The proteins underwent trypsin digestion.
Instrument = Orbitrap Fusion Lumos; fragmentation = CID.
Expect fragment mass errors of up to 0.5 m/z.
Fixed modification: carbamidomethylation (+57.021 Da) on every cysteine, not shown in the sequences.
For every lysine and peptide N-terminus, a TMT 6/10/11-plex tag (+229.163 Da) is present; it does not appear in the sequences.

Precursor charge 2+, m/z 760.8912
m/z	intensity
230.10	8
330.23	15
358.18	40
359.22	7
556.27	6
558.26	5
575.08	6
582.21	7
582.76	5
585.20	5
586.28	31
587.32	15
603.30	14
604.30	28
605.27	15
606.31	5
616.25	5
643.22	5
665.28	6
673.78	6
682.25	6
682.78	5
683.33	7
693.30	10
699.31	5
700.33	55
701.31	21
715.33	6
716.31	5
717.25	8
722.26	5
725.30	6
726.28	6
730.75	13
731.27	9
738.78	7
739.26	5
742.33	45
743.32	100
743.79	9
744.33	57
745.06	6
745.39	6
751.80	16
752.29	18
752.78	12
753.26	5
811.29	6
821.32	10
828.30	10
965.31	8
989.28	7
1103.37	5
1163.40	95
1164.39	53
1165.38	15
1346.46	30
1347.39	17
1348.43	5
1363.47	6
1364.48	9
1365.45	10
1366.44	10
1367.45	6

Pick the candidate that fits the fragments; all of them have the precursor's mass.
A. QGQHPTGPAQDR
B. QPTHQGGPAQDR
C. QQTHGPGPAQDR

It's B: QPTHQGGPAQDR.

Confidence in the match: 99%
Identified fragments:
y5: 586.28
y6: 643.22
y7: 700.33
y8: 828.30
y9: 965.31
y11: 1163.40
y11(2+): 582.21
b1: 358.18
b3: 556.27
b4: 693.30
b5: 821.32
b9: 1103.37
b11: 1346.46
y7-18: 682.25
y7-17: 683.33
y8-17: 811.29
a1: 330.23
a4: 665.28
precursor-18(2+): 751.80
b1 M+1: 359.22
y5 M+1: 587.32
y7 M+1: 701.31
y11 M+1: 1164.39
b11 M+1: 1347.39